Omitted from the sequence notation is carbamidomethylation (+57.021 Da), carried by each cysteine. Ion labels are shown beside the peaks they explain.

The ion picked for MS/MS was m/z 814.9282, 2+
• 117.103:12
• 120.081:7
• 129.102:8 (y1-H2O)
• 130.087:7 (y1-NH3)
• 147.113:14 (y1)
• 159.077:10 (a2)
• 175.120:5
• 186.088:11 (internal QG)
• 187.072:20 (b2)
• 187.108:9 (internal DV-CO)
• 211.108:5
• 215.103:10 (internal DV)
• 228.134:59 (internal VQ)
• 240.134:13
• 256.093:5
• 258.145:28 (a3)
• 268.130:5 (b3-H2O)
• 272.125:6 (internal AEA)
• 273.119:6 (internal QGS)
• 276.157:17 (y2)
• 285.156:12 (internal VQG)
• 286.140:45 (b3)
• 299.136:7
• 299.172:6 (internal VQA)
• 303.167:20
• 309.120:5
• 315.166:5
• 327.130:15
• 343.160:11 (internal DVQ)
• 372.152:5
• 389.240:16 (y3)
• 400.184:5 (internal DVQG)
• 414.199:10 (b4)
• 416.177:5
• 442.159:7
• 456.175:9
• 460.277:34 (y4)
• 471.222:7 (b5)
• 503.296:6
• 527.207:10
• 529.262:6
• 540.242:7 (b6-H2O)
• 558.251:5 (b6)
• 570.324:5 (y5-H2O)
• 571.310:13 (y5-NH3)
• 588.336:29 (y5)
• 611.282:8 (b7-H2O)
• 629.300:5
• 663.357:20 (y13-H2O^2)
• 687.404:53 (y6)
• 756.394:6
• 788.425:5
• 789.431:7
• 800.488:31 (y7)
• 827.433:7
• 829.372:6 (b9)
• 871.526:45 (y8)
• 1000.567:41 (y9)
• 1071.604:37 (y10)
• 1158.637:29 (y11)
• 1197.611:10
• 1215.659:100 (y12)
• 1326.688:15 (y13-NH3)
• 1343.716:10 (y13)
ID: ADVQGSAEAIVQALEK
How sure: 99%
Modified residues: none | Theoretical neutral mass: 1627.8417 Da | Error: +0.1 ppm | Explained intensity: 81% | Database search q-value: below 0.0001 | Protein match: Translation initiation factor IF-2 (infB, A1B587) | Species: Paracoccus denitrificans | Order not shown by the fragments: A1-D2

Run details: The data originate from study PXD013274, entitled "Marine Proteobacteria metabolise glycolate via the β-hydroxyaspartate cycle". Sample species: Paracoccus denitrificans PD1222. Conditions of this sample: strain: PD1222; material: cells; time: mid-exponential phase; extract: SDS lysate, tryptic peptides (SP3). Enzymatic digestion was performed using trypsin. MS/MS acquired on Q Exactive.